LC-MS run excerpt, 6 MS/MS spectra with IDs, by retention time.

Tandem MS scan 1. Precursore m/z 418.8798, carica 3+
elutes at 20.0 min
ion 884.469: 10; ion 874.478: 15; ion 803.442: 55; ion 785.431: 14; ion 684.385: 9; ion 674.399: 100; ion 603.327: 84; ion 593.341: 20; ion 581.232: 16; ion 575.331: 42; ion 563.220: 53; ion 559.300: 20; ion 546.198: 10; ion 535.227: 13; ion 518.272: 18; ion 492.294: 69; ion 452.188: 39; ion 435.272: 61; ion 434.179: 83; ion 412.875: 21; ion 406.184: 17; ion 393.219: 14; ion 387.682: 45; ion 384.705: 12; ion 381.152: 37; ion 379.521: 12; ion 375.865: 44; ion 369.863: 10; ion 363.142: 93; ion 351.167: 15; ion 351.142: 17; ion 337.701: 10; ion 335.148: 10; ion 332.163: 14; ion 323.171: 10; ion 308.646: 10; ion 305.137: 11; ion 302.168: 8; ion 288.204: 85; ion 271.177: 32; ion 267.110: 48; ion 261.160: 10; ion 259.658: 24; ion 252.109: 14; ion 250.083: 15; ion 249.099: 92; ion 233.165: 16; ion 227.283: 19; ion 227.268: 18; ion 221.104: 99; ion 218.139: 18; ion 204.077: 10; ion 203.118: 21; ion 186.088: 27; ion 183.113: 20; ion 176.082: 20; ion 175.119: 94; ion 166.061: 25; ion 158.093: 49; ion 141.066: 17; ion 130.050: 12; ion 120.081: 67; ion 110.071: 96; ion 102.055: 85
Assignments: y1 +R (175.12), y2 +I (288.20), y3 +F (435.27), y3²⁺ (218.14), y4 +G (492.29), y5 +T[Dehydrated] (575.33), y6 +V (674.40), y6²⁺ (337.70), y7 +E (803.44), y8 +A (874.48), y10³⁺ +HN (375.87), b2 +EH (267.11), b3 +N (381.15), b4 +A (452.19), b5 +E (581.23), y1-NH3 (158.09), y2-NH3 (271.18), y7-H2O (785.43), y7-H2O²⁺ (393.22), b2-H2O (249.10), b3-H2O (363.14), b4-H2O (434.18), b5-H2O (563.22), a1 (102.06), prec-H2O³⁺ (412.88), int. T[Dehydrated]G (141.07), int. VT[Dehydrated] (183.11), int. NA (186.09), int. FI-CO (233.17), int. HN (252.11), int. FI (261.16), immonium H (110.07), immonium F (120.08)
Sequence: EHNAEVT[Dehydrated]GFIR
Assignment confidence: strong
Molecular formula: C55H83N17O17; Calculated mass: 1253.6153 Da; Backbone bonds with an ion: 10 of 10; Neutral mass: 1253.618 Da; Order taken from the database: none

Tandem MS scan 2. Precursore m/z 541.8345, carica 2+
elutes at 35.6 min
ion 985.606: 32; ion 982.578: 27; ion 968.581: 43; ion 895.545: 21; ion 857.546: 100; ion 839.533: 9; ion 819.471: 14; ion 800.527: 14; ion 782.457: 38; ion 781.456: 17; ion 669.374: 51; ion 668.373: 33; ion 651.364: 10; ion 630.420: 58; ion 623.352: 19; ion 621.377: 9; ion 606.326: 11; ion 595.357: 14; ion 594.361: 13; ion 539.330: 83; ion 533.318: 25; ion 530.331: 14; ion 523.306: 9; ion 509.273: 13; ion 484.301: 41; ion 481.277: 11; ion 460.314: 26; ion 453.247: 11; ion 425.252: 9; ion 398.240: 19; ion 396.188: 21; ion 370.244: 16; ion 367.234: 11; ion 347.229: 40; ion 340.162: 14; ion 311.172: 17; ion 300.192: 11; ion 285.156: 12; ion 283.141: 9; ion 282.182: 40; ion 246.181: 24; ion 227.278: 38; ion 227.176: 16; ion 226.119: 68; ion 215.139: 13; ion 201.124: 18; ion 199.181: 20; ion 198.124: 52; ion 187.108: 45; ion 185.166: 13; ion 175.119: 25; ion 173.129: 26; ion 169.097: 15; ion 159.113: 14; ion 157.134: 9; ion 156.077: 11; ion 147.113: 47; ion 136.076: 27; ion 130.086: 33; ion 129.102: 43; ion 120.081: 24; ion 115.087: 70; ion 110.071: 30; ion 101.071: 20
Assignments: y1 +K (147.11), y2 +V (246.18), y3 +T (347.23), y4 +L (460.31), y6 +GL (630.42), y8 +GI (800.53), y9 +G (857.55), y10 +Q (985.61), b2 +PQ (226.12), b3 +G (283.14), b4 +G (340.16), b5 +I (453.25), b7 +GL (623.35), y1-H2O (129.10), y1-NH3 (130.09), y9-H2O (839.53), y10-NH3 (968.58), y10-H2O²⁺ (484.30), b7-NH3 (606.33), b9-H2O (819.47), a2 (198.12), a5 (425.25), a7 (595.36), prec-NH3²⁺ (533.32), int. TV-CO (173.13), int. LL-CO (199.18), int. TV (201.12), int. LT (215.14), int. LL (227.18), int. GGIG (285.16), immonium Q (101.07)
Sequence: PQGGIGLLTVK
Assignment confidence: very strong
Molecular formula: C49H87N13O14; Calculated mass: 1081.6495 Da; Backbone bonds with an ion: 9 of 10; Neutral mass: 1081.654 Da; Order taken from the database: G6-L7

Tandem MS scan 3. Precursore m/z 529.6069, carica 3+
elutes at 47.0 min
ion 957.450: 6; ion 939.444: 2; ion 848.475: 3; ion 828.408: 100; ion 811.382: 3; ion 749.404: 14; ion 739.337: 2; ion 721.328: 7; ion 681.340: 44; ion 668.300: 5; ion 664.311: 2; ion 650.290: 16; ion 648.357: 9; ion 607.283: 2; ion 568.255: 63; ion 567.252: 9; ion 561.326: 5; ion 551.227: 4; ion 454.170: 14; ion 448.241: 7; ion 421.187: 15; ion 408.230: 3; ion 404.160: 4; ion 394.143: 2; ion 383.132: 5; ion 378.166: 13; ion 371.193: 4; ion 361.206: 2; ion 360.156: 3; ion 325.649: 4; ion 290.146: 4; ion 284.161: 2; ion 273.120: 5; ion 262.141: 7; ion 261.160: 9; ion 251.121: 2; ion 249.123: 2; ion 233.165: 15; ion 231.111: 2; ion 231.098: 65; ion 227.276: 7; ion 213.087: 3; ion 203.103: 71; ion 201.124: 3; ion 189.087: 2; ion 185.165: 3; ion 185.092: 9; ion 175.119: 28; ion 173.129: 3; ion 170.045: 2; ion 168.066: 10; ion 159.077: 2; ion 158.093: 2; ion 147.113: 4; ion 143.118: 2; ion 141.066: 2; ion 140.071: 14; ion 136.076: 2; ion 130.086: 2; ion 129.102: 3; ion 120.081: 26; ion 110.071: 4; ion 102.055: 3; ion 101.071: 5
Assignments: y1 +K (147.11), y2 +D (262.14), y3 +V (361.21), y4 +S (448.24), y5 +L (561.33), y6 +S (648.36), y7 +T (749.40), y8 +V (848.48), b3 +[Carbamyl]-SHD (383.13), b4 +A (454.17), b5 +L (567.25), b6 +T (668.30), b7 +A (739.34), y1-H2O (129.10), y1-NH3 (130.09), b6-H2O (650.29), b6-H2O²⁺ (325.65), b7-H2O (721.33), immonium H (110.07)
Sequence: [Carbamyl]-SHDALTAVTSLSVDK
Assignment confidence: strong
Molecular formula: C66H111N19O26; Calculated mass: 1585.7948 Da; Backbone bonds with an ion: 12 of 14; Neutral mass: 1585.799 Da; Order taken from the database: S1-D3

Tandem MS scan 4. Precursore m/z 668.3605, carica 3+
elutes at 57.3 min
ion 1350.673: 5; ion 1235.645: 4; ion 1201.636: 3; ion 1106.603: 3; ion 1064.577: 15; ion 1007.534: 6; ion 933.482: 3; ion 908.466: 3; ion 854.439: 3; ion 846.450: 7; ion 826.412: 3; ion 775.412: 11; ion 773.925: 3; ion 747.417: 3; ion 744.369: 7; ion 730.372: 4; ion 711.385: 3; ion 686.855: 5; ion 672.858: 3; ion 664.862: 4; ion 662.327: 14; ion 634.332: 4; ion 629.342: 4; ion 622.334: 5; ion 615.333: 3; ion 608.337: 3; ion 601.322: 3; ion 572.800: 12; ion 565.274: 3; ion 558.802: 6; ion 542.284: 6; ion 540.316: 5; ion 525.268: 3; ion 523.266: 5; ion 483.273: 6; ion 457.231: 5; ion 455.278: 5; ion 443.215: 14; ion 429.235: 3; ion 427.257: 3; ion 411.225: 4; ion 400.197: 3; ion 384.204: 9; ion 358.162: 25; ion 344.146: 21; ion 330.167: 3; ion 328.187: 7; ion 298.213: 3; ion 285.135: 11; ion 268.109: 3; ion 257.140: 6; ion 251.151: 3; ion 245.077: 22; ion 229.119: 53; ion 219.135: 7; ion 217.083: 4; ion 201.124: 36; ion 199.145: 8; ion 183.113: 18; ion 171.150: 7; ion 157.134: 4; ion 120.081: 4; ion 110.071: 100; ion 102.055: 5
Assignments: y2 +SI (219.14), y5 +HIA (540.32), y8 +GEQ (854.44), y10 +PL (1064.58), y11 +H (1201.64), y11²⁺ (601.32), y14²⁺ +VVF (773.93), b2 +ID (229.12), b3 +E (358.16), b4 +V (457.23), a2 (201.12), a3 (330.17), a4 (429.24), int. VV-CO (171.15), int. VV (199.15), int. DE-CO (217.08), int. DE (245.08), int. HI (251.15), int. FH-CO (257.14), int. FH (285.14), int. VVV (298.21), int. EVV (328.19), int. DEV (344.15), int. VFH (384.20), int. EVVV (427.26), int. DEVV (443.22), int. VVFH (483.27), int. PLGEQ (525.27), int. PLGEQH (662.33), immonium E (102.06), immonium H (110.07), immonium F (120.08)
Sequence: IDEVVVFHPLGEQHIASI
Assignment confidence: strong
Molecular formula: C92H143N23O27; Calculated mass: 2002.0524 Da; Backbone bonds with an ion: 8 of 17; Neutral mass: 2002.060 Da; Order taken from the database: I1-D2, V5-F7, P9-L10, G11-Q13, H14-A16, S17-I18

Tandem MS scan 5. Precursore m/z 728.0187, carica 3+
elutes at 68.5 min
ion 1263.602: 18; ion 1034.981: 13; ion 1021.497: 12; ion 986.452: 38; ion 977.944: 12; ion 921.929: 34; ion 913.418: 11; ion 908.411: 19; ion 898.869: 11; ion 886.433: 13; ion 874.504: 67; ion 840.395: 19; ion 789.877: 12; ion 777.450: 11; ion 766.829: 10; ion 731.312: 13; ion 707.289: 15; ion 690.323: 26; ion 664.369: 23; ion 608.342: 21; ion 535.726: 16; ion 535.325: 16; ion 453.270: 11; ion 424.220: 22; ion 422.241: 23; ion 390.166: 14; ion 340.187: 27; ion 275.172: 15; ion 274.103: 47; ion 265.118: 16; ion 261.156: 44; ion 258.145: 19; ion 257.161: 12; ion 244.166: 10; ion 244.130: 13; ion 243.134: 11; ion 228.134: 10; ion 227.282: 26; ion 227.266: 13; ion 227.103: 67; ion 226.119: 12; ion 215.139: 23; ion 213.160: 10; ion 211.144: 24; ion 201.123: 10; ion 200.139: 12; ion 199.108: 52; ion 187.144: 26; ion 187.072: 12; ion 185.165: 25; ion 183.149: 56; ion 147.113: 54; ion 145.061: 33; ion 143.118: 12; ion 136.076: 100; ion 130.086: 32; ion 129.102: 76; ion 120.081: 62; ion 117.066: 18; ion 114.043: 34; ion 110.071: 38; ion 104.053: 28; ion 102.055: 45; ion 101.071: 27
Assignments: y1 +K (147.11), y2 +N (261.16), y3 +Y (424.22), y5 +AL (608.34), y7 +YD[Cation:Na] (908.41), y8 +L (1021.50), y10 +NQ (1263.60), y13²⁺ +TDV (789.88), y14²⁺ +T (840.40), y15²⁺ +Y (921.93), y16²⁺ +E (986.45), y17²⁺ +P (1034.98), y17³⁺ (690.32), b2 +LP (211.14), b3 +E (340.19), y1-H2O (129.10), y1-NH3 (130.09), y2-NH3 (244.13), y15-NH3²⁺ (913.42), y16-NH3²⁺ (977.94), a2 (183.15), int. PEY (390.17), int. PEYTTD (707.29), immonium Q (101.07), immonium E (102.06), immonium Y (136.08)
Sequence: LPEYTTDVNQLYDALYNK, carrying a sodium ion in place of a proton (+21.982 Da) at an undetermined site
Assignment confidence: strong
Neutral mass: 2181.034 Da

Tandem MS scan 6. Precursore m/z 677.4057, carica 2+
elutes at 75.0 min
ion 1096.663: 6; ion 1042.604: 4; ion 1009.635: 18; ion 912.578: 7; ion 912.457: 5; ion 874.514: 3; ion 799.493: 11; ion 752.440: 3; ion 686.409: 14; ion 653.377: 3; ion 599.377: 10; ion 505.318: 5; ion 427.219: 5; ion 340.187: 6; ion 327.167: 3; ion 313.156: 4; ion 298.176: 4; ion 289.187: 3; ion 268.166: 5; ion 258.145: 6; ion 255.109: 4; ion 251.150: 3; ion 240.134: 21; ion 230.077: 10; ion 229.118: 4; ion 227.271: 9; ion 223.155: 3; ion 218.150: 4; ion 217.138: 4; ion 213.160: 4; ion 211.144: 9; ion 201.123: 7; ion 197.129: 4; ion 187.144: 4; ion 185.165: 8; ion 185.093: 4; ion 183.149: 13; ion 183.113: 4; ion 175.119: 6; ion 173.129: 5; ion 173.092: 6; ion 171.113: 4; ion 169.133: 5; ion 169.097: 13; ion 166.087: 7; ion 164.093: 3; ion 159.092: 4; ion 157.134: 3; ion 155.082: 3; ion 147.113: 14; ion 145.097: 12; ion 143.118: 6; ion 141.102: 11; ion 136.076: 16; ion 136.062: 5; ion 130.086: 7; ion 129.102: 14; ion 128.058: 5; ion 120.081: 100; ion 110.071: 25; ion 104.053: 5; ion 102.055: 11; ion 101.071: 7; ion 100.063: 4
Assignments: y1 +K (147.11), y5 (599.38), y6 +S (686.41), y7 +I (799.49), y8 +L (912.58), y9 +P (1009.64), y9²⁺ (505.32), y10 +S (1096.66), b2 +[Carbamyl]-TI (258.15), y1-H2O (129.10), y1-NH3 (130.09), b2-H2O (240.13), b3-H2O (327.17), int. ISP (298.18), int. PEL (340.19), int. ISPE (427.22), immonium E (102.06)
Sequence: [Carbamyl]-TISPLISPELLK
Assignment confidence: strong
Molecular formula: C62H108N14O19; Calculated mass: 1352.7915 Da; Backbone bonds with an ion: 7 of 11; Neutral mass: 1352.797 Da; Order taken from the database: T1-I2, P8-L11

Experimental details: Protease for the digest: trypsin. The peptide ions were fragmented by HCD.